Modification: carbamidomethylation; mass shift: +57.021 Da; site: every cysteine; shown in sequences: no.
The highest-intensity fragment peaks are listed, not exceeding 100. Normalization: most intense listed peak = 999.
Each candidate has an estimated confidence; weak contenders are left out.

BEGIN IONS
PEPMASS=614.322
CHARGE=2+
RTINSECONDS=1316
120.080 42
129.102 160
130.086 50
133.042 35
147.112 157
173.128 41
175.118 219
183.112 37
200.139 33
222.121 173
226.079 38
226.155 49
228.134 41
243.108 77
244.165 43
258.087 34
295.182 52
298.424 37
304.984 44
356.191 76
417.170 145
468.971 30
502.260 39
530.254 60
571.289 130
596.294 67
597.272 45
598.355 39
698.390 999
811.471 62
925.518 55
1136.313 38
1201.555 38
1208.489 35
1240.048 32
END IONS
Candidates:
- SSQNIPVQQAR (confidence 90%)
Bonds covered: 4 of 10
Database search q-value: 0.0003
Order not shown by the fragments: S1-Q3, P6-A10
Fragment ions: y1 (175.118), internal-NI-CO (200.139), internal-NI (228.134), internal-QN (243.108), internal-QNI (356.191), b4 (417.170), a5 (502.260), b5 (530.254), y6 (698.390), y7 (811.471), y8 (925.518)

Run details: This one is from Mus musculus. Proteins were digested with trypsin. Which instrument and fragmentation? Q Exactive HF and HCD.